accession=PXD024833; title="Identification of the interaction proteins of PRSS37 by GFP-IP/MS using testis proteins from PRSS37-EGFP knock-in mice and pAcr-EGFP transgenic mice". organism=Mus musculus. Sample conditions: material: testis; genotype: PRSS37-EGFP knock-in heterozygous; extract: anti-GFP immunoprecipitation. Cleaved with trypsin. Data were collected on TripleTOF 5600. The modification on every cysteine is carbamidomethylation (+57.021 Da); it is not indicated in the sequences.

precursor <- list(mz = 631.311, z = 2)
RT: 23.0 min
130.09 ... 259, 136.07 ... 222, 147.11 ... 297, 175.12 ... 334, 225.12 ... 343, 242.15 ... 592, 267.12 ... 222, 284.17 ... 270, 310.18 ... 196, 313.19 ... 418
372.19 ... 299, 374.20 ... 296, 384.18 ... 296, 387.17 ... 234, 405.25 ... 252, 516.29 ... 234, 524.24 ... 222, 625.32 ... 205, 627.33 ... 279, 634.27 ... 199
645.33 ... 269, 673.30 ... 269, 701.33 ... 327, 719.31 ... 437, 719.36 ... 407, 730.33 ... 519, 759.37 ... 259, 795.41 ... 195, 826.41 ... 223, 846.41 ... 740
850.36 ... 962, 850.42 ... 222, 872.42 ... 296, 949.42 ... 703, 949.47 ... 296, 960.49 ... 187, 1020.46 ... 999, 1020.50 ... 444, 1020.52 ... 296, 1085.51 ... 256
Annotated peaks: y1 175.12, y7 850.36, y8 949.42, y9 1020.50, b2 242.15, b3 313.19, b7 759.37, y6-H2O 701.33, b2-NH3 225.12
Candidate: LQAVMSEEQAR
Estimated probability: 99%
Modifications: none
Elemental formula: C51H88N16O19S
Calculated mass: 1260.6132 Da
Share of listed intensity explained: 31%
Protein: Ninein-like protein (Ninl, Q6ZQ12)
Protein positions: 817-827
Taxon: Mus musculus
Precursor neutral mass: 1260.607 Da